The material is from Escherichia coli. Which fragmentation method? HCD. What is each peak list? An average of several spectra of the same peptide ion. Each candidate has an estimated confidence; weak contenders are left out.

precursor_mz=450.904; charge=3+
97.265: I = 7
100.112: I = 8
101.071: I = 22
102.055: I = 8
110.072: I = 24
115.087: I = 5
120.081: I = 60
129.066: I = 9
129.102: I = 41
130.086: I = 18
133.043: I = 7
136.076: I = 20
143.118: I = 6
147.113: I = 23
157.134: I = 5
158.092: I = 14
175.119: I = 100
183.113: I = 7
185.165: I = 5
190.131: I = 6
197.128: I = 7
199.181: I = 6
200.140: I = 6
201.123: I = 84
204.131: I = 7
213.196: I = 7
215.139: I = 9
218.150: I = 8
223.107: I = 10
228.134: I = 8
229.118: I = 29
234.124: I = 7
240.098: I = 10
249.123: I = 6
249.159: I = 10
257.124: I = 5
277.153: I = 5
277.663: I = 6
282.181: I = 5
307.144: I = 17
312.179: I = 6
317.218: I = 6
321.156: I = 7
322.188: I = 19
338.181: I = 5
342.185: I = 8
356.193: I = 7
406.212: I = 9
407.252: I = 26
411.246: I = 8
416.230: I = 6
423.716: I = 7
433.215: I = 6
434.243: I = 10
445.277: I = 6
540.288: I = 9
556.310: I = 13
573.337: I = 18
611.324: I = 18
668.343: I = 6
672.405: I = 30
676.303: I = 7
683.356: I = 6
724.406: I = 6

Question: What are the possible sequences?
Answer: RLHFEYVVC(cam)K, 0.99

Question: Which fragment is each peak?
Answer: 120.081 [imm(F)]; 129.102 [y1-H2O]; 407.252 [b3]; 110.072 [imm(H)]; 147.113 [y1]; 136.076 [imm(Y)]; 130.086 [y1-NH3]; 307.144 [y2]; 406.212 [y3]; 342.185 [b5 2+]; 102.055 [imm(E)]; 204.131 [b3 2+]; 423.716 [b6 2+]; 133.043 [imm(C(cam))]; 668.343 [y5]; 277.663 [b4 2+]; 683.356 [b5]